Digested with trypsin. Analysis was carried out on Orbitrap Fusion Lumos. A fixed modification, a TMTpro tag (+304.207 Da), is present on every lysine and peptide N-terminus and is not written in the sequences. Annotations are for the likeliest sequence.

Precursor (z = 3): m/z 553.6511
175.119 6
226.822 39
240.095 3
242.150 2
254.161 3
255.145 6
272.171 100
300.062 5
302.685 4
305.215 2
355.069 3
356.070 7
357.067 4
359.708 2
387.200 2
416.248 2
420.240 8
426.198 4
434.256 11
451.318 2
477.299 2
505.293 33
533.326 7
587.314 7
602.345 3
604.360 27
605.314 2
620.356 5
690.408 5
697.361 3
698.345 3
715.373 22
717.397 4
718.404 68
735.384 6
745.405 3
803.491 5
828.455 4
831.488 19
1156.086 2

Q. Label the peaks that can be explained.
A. y1+ +R (175.12) | y2+ +P (272.17) | y3+ +D (387.20) | y5+ +SL (587.31) | y6+ +Q (715.37) | y7+ +I (828.46) | b1+ +E (434.26) | b2+ +A (505.29) | b3+ +V (604.36) | b4+ +N (718.40) | b5+ +L (831.49) | y2-H2O+ (254.16) | y2-NH3+ (255.15) | y6-H2O+ (697.36) | y6-NH3+ (698.35) | a2+ (477.30) | a4+ (690.41) | a5+ (803.49) | int(IQ) (242.15) | intact tag (305.22)

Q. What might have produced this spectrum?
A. EAVNLIQSLDPR
Probability correct: 0.99

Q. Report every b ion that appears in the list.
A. b1, b2, b3, b4 and b5.

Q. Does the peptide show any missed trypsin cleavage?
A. None present.